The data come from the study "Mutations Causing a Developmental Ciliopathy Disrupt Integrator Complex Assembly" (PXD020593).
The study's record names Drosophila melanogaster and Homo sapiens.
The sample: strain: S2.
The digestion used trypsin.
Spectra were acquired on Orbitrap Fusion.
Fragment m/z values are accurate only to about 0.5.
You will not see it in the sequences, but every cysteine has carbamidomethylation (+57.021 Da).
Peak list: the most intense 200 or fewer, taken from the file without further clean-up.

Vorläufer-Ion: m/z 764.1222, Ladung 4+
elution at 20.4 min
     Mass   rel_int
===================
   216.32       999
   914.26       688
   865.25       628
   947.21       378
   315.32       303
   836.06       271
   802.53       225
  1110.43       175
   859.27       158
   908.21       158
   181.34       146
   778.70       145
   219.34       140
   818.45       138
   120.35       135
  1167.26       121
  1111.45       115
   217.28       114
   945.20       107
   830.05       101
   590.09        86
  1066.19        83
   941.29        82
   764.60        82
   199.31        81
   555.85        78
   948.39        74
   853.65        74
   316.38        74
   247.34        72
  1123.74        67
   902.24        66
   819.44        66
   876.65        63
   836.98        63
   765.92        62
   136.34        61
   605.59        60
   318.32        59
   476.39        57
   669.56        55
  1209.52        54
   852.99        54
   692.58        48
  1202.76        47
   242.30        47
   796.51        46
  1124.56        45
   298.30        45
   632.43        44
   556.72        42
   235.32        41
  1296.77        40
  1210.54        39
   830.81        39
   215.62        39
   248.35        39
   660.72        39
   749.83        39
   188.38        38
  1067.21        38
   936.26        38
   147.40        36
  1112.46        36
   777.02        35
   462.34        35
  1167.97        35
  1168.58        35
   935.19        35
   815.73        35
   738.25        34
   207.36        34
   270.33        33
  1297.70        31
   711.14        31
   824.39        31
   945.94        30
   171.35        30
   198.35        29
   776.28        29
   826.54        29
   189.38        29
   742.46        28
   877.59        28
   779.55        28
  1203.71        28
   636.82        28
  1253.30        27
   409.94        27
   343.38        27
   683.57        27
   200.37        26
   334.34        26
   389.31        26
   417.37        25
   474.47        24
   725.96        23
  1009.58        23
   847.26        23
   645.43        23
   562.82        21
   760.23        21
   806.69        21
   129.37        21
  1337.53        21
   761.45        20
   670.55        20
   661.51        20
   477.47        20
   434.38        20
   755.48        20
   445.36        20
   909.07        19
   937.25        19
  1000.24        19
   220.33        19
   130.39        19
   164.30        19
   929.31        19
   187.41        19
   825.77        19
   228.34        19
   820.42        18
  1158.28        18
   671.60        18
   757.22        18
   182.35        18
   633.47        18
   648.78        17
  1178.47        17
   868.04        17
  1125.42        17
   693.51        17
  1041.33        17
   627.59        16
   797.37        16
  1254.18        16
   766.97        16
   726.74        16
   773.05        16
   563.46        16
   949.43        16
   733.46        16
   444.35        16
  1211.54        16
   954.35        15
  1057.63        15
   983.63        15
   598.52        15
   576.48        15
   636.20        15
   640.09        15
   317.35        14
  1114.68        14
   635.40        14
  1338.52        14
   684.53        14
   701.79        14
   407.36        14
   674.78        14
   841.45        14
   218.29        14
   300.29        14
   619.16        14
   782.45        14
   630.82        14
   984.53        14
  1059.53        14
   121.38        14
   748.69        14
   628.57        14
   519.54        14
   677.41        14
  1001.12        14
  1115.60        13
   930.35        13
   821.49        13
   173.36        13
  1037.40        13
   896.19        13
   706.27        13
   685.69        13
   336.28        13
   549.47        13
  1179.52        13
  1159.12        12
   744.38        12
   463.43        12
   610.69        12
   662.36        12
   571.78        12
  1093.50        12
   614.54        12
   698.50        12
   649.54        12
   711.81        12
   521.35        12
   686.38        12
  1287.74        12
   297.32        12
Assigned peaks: 476.39 y4, 818.45 y7, 1110.43 y9, 1209.52 y10, 1337.53 y11, 876.65 y15++, 945.20 y16++, 1066.19 y18++, 1123.74 y19++, 1167.26 y20++, 778.70 y20+++, 1253.30 y22++, 836.06 y22+++, 1296.77 y23++, 216.32 b2, 315.32 b3, 462.34 b4, 802.53 b15++, 859.27 b16++, 914.26 b17-H2O++ or y24+++, 947.21 y25+++ or y8, 120.35 F immonium, 463.43 b4 isotope, 477.47 y4 isotope, 819.44 y7 isotope, 1111.45 y9 isotope, 1210.54 y10 isotope, 1338.52 y11 isotope
Sequence: SQVFSTASDNQHTVTIQVYEGERPMTK, probability 99%
Modifications: none; Bond coverage: 15 of 26; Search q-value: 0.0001; Order not shown by the fragments: S1-Q2, T6-A7, N10-Q11, T13-T15, Y19-E20, G21-R23, P24-K27